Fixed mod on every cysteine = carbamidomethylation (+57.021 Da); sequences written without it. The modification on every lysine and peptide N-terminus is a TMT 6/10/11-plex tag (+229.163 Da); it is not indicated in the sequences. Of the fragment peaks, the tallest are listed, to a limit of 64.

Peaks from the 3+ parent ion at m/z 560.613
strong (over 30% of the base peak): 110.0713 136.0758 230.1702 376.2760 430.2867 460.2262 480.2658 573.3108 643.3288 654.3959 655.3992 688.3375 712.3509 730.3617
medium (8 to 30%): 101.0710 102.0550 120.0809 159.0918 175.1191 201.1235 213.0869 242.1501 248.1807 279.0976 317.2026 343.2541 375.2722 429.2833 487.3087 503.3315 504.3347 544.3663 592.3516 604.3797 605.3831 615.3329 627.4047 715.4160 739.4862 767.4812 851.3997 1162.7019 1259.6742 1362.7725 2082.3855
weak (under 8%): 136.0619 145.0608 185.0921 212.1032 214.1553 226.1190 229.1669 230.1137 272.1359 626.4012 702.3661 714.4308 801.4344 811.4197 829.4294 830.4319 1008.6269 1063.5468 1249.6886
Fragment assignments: 175.12 = y1 +R, 460.23 = y4 +GNN, 573.31 = y5 +L, 688.34 = y6 +D, 851.40 = y7 +Y, 317.20 = b1 +S, 480.27 = b2 +Y, 643.33 = b3 +Y, 730.36 = b4 +S, 829.43 = b5 +V, 272.14 = y2-17, 712.35 = b4-18, 811.42 = b5-18, 615.33 = a3, 702.37 = a4, 801.43 = a5, 136.08 = imm Y, 230.17 = cleaved tag
Peptide call: SYYSVYDLGNNR 99%
Modifications: only the fixed ones; Molecular formula: C72[13C]4H111N18[15N]O24; Calculated mass: 1678.8154 Da; Bonds covered: 9 of 11; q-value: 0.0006; Measured neutral mass: 1678.817 Da; Residues the ladder does not order: G9-N11

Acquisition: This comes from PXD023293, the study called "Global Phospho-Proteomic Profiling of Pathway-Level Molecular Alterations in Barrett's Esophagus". The sample originates from Homo sapiens. Protein cleavage by trypsin. Tandem mass spectra were obtained on Q Exactive HF-X. Processing: isotope clusters collapsed and converted to charge 1; other peaks left as measured.